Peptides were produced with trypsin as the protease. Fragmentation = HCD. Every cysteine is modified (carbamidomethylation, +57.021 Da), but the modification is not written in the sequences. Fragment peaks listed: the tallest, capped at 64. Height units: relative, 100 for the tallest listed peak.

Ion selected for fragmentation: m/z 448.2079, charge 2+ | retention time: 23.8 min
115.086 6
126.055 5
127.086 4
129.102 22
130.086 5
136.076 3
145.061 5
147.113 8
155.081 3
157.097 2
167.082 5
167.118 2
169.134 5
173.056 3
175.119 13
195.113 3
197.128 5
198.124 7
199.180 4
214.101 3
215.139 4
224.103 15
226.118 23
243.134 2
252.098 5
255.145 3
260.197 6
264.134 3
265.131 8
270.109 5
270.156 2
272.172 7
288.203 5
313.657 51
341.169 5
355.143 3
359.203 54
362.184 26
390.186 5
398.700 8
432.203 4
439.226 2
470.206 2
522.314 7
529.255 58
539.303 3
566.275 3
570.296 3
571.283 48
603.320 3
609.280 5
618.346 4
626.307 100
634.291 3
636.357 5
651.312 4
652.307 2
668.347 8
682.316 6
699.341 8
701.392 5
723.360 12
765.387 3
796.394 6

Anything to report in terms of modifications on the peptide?
Yes, it carries deamidation on N1.

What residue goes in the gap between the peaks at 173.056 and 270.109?
The gap equals 97.053 and corresponds to proline (P), which has a residue mass of 97.053.

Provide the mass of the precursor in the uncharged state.
894.401 Da [(m/z − 1.00728) × 2].

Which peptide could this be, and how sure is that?
N[+0.9840]GPPPCPR (confidence 99%)

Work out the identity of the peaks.
int(GP-CO) (127.086); a2 (145.061); int(GP) (155.081); int(PP-CO) (167.118); b2 (173.056); y1 (175.119); int(PP) (195.113); b3-H2O (252.098); y2-NH3 (255.145); y4++ (265.131); b3 (270.109); y2 (272.172); y5++ (313.657); int(PPC) (355.143); y6++ (362.184); y3 (432.203); y4 (529.255); y5-NH3 (609.280); y5 (626.307); y6 (723.360)

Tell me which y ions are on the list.
y1, y2, y3, y4, y5 and y6.

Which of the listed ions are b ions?
b2 and b3.

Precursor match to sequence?
Computed m/z 448.2082, giving -0.6 ppm error.